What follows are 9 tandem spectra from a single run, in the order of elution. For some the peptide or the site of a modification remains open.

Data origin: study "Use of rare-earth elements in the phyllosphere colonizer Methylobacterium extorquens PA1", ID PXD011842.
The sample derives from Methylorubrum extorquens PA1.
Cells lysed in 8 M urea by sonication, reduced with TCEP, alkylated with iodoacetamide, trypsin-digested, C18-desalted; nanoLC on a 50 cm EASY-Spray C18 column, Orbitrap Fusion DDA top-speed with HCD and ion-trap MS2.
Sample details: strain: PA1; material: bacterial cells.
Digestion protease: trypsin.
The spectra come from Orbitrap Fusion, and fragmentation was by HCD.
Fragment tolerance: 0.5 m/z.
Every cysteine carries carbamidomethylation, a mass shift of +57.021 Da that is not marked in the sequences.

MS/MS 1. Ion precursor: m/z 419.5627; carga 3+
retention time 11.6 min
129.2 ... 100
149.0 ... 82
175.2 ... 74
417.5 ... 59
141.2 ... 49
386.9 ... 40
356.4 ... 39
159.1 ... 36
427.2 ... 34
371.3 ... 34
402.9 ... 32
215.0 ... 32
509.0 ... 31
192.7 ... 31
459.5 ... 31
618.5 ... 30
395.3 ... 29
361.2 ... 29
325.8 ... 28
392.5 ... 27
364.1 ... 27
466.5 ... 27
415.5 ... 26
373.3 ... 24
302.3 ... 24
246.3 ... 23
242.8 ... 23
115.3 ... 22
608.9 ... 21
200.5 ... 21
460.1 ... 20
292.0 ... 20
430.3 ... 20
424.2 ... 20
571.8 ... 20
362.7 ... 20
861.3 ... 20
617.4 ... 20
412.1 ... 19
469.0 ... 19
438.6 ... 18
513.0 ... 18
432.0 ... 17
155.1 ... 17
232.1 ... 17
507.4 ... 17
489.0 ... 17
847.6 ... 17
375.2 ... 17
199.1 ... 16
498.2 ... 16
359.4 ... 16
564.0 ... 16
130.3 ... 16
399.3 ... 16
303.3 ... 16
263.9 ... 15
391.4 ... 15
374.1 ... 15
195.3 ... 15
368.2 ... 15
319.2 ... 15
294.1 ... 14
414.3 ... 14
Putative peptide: no confident match
Measured neutral mass: 1255.666 Da

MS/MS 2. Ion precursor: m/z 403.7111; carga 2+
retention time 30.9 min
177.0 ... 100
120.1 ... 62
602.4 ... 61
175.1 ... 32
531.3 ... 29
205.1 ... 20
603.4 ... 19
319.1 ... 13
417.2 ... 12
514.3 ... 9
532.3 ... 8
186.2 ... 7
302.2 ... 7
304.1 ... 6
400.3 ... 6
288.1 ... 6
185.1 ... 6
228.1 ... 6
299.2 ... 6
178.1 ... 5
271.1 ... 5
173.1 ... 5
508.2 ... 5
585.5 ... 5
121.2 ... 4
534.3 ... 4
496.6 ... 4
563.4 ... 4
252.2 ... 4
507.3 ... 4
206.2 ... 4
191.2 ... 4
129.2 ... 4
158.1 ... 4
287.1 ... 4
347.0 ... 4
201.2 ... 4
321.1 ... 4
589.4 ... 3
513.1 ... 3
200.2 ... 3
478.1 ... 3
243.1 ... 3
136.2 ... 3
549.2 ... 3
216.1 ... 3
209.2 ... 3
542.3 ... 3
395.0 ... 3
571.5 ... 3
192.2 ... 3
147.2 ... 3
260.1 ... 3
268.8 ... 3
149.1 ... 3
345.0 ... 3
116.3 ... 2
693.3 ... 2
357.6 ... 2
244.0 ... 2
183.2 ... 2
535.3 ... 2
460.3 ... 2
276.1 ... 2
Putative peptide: GFANLER
Posterior probability: 0.85
Next best: none in contention
Calculated monoisotopic mass: 805.4083 Da
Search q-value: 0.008
Measured neutral mass: 805.408 Da
Annotation:
ion	m/z
y1	175.1
y2	304.1
y3	417.2
y4	531.3
y5	602.4
b2	205.1
b3	276.1
y1-NH3	158.1
y4-NH3	514.3
a2	177.0
imm(F)	120.1
y4 13C	532.3
y5 13C	603.4

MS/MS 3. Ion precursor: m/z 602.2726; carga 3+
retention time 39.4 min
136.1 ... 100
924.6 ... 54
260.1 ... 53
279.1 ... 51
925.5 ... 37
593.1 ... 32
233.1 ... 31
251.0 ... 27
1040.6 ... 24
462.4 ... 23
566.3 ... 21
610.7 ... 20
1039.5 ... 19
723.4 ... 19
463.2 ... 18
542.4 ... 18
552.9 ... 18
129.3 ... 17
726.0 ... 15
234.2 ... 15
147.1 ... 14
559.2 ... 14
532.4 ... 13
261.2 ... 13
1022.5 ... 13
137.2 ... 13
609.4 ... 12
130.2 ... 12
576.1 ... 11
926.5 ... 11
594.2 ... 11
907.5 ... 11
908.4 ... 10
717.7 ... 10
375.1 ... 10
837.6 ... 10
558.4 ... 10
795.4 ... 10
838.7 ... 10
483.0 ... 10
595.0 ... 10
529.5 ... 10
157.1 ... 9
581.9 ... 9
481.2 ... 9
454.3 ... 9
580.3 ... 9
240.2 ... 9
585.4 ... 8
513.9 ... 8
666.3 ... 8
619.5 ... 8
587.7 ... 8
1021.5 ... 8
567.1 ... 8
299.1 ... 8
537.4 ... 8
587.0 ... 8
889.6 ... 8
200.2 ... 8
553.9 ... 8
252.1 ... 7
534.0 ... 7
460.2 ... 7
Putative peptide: unidentified
Measured neutral mass: 1803.796 Da

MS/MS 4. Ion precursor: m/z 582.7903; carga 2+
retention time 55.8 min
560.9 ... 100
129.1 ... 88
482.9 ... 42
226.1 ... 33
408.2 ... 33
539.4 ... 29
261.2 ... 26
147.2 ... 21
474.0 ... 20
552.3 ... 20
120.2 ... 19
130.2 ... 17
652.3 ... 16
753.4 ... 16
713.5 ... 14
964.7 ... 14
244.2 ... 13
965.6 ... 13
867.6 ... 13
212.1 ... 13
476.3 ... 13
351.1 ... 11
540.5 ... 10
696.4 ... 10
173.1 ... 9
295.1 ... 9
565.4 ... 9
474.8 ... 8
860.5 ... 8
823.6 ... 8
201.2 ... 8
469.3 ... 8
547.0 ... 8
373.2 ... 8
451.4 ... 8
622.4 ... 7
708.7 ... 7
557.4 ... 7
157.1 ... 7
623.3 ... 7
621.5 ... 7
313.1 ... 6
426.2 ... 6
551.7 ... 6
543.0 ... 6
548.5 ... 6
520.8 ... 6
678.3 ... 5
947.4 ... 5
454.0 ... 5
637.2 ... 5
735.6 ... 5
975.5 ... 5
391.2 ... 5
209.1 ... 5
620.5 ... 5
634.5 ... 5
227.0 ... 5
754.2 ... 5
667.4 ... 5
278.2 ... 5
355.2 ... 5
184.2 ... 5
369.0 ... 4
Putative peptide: unidentified
Measured neutral mass: 1163.566 Da

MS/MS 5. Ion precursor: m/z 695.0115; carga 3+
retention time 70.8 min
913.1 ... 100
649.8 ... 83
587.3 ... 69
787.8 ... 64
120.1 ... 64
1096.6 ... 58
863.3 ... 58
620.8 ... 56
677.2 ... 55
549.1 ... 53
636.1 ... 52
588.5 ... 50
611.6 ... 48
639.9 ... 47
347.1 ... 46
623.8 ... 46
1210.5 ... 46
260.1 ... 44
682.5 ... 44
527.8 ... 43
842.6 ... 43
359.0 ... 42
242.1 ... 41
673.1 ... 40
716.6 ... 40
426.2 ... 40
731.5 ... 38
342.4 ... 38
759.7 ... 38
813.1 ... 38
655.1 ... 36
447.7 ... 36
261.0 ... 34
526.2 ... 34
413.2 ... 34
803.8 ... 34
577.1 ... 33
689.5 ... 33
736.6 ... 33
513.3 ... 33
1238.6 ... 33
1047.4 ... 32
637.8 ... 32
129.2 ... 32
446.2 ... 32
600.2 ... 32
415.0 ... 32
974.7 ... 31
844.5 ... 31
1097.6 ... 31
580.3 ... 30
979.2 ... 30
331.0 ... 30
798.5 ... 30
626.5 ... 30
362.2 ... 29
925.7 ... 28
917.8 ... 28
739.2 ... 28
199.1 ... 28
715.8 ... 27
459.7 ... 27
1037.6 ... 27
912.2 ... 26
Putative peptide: AGMVTGEEVLGELDPTHTAR
Posterior probability: 0.55
Next best: none in contention
Measured neutral mass: 2082.013 Da
Annotation:
ion	m/z
y3	347.1
y6	682.5
y10	1096.6
y10++	549.1
y12++	655.1
y16++	863.3
y17++	912.2
b2	129.2
b3	260.1
b12++	587.3
a4	331.0
y10 13C	1097.6

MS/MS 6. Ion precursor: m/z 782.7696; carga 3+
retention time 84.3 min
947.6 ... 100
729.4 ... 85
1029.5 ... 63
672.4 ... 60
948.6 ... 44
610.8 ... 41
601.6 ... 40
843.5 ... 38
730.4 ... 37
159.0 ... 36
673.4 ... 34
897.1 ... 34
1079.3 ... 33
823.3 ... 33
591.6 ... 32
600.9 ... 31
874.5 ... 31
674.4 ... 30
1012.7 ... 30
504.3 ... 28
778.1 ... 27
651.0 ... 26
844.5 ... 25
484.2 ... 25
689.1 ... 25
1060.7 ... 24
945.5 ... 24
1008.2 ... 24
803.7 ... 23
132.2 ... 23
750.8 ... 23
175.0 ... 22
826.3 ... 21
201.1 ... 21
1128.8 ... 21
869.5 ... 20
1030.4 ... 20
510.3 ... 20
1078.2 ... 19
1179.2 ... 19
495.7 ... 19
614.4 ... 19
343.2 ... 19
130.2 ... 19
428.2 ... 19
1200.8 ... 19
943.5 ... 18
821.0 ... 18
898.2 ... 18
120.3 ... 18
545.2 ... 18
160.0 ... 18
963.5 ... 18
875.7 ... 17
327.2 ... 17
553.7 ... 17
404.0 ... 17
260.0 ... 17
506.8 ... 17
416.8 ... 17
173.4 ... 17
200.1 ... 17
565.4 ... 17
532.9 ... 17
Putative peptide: LGVLHALVASGVTVWNGPSAIER
Posterior probability: 0.99
Next best: none in contention
Calculated monoisotopic mass: 2345.2856 Da
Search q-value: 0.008
Measured neutral mass: 2345.287 Da
Annotation:
ion	m/z
y1	175.0
y6	672.4
y7	729.4
y8	843.5
y9	1029.5
b8	803.7
b9	874.5
y17-H2O++	869.5
b10-H2O	943.5
b13-H2O++	600.9
imm(W)	159.0
y6 13C	673.4
y7 13C	730.4
y8 13C	844.5
b9 13C	875.7
y9 13C	1030.4

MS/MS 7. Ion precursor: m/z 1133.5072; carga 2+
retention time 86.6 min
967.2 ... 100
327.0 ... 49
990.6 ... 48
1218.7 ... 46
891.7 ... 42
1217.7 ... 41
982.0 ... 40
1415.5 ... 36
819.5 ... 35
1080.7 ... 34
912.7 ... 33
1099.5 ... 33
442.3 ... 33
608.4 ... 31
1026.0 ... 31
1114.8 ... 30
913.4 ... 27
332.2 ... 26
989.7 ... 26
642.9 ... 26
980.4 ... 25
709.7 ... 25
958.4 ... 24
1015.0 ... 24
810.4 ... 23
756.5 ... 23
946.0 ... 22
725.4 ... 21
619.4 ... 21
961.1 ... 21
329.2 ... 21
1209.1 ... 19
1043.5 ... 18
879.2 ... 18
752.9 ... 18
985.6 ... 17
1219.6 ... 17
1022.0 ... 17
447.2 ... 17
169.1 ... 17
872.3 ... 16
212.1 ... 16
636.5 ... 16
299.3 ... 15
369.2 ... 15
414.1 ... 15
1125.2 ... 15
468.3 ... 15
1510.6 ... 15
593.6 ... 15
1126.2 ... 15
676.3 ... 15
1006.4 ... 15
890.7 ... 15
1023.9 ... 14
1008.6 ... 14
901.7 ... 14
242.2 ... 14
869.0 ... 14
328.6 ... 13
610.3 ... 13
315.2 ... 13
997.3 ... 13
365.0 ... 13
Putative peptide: unidentified
Measured neutral mass: 2265.000 Da

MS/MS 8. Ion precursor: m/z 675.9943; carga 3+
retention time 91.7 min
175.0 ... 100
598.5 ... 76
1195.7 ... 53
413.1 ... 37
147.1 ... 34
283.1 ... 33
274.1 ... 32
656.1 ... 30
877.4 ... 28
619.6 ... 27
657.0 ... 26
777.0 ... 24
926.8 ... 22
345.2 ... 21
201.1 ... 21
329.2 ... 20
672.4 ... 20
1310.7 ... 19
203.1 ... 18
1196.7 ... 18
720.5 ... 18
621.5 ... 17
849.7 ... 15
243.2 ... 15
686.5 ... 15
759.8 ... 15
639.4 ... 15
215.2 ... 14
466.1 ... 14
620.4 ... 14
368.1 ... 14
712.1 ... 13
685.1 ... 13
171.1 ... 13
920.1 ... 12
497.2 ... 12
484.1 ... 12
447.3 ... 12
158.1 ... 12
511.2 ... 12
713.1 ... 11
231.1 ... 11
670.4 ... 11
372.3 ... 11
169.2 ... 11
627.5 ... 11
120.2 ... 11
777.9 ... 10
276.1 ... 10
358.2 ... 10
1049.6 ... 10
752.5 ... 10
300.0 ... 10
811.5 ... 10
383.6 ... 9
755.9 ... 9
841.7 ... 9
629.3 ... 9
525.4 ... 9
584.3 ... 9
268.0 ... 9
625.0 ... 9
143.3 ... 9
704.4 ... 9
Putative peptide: unknown
Measured neutral mass: 2024.961 Da

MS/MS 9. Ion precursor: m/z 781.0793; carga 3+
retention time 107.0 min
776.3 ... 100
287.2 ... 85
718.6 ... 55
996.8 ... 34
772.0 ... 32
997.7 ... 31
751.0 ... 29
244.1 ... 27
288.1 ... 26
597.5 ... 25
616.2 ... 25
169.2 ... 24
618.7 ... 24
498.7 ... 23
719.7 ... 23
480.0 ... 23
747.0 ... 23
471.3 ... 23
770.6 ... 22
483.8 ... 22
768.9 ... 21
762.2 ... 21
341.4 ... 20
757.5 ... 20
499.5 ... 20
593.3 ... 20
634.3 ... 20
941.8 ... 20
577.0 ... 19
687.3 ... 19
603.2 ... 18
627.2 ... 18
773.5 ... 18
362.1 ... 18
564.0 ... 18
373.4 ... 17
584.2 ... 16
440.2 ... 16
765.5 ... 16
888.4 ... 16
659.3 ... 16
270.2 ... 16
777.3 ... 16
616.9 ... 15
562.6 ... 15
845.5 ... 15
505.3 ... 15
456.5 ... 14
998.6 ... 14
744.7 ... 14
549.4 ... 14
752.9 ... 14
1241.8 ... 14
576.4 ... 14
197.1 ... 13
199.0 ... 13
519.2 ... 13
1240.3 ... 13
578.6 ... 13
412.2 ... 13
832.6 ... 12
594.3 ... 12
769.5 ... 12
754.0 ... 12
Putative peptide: no reliable match
Measured neutral mass: 2340.216 Da